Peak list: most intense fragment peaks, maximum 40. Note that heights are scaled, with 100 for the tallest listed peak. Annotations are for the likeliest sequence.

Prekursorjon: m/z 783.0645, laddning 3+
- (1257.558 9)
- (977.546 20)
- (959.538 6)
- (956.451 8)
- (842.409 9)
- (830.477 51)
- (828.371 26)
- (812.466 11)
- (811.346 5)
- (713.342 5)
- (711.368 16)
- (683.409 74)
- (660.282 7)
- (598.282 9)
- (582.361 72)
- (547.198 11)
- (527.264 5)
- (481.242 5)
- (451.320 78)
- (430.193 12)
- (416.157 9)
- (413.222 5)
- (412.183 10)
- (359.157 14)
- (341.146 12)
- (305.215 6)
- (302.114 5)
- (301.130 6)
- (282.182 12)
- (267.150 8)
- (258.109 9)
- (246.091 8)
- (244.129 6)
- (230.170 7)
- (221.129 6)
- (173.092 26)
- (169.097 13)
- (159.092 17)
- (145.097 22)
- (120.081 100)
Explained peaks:
451.32 y1
582.36 y2
683.41 y3
830.48 y4
977.55 y5
173.09 b2
244.13 b3
359.16 b4
430.19 b5
598.28 b7
711.37 b8
842.41 b9
956.45 b10
1257.56 b12
812.47 y4-H2O
959.54 y5-H2O
341.15 b4-H2O
412.18 b5-H2O
145.10 a2
169.10 internal-AP
246.09 internal-MN
258.11 internal-AAD
282.18 internal-PAI
301.13 internal-NW
302.11 internal-WD
413.22 internal-PAIM
416.16 internal-NWD
527.26 internal-PAIMN
547.20 internal-MNWD
713.34 internal-PAIMNW
120.08 immonium F
159.09 immonium W
305.22 whole tag
Rank 1: TAADAPAIMNWDLFFTMK(tmtpro) (very strong)
Calculated monoisotopic mass: 2346.1713 Da
Matched intensity: 91%
Bonds covered: 14 of 17
From protein: Prolyl endopeptidase-like (Prepl, Q5HZA6)
Position in protein: 326-343
Organism: Rattus norvegicus
Measured neutral mass: 2346.172 Da

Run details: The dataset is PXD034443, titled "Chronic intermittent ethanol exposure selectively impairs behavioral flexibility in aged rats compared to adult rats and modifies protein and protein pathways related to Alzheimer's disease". Material from Rattus norvegicus was analysed. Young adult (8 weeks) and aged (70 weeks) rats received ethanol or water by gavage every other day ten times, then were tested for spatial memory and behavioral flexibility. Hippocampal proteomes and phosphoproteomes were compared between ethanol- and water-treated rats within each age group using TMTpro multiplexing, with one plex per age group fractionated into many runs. Experimental condition: material: hippocampus; time: young adult (8 weeks old at start); tmt mix: ethanol gavage and water gavage rats; fraction: 10. The proteins had been digested by trypsin. MS/MS acquired on Q Exactive HF.